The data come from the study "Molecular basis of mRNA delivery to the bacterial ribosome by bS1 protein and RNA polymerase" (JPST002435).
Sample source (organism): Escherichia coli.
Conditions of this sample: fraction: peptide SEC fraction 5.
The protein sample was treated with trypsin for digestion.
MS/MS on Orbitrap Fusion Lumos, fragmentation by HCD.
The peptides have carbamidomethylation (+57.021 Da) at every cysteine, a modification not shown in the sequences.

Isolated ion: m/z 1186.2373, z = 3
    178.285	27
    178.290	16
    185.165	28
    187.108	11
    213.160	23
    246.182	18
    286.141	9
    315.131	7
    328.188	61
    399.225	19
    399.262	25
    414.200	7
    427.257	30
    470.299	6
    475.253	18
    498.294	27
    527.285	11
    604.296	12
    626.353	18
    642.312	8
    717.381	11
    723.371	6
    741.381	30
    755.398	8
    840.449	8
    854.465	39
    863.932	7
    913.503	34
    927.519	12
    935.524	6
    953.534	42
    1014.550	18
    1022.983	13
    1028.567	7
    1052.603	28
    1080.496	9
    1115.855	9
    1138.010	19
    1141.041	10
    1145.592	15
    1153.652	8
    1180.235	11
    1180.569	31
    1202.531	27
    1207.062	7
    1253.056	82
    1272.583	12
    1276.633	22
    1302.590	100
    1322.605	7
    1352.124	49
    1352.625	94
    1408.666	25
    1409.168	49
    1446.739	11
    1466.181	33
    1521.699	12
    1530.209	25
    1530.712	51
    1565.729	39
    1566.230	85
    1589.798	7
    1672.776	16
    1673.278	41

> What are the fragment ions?
y2 +VK	246.182
y5 +GGD	475.253
y6 +E	604.296
y7 +I	717.381
y9 +PV	913.503
y10 +T	1014.550
y11 +M	1145.592
y12 +M	1276.633
y14 +GI	1446.739
y15 +E[Methyl]	1589.798
y16++ +H	863.932
y19++ +CGT	1022.983
y20++ +D	1080.496
y21++ +D	1138.010
y22++ +E	1202.531
y23++ +T	1253.056
y24++ +V	1302.590
y25++ +V	1352.124
y26++ +L	1408.666
y27++ +D	1466.181
y28++ +Q	1530.209
y29++ +A	1565.729
b2 +LV	213.160
b3 +D	328.188
b4 +V	427.257
b5 +A	498.294
b6 +Q	626.353
b7 +D	741.381
b8 +L	854.465
b9 +V	953.534
b10 +V	1052.603
b11 +T	1153.652
b15	1672.776
b21++	1141.041
b24++ +MMT	1322.605
y28-NH3++	1521.699
b7-H2O	723.371
b9-H2O	935.524
a2	185.165
a4	399.262
a5	470.299
parent-H2O+++	1180.235
parent-NH3+++	1180.569
internal-DVA	286.141
internal-AQD	315.131
internal-VIEG	399.225
internal-DVAQ	414.200
y25++ iso1	1352.625
y26++ iso1	1409.168
y28++ iso1	1530.712
y29++ iso1	1566.230

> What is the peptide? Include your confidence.
LVDVAQDLVVTEDDCGTHE[Methyl]GIMMTPVIEGGDVK (highly likely)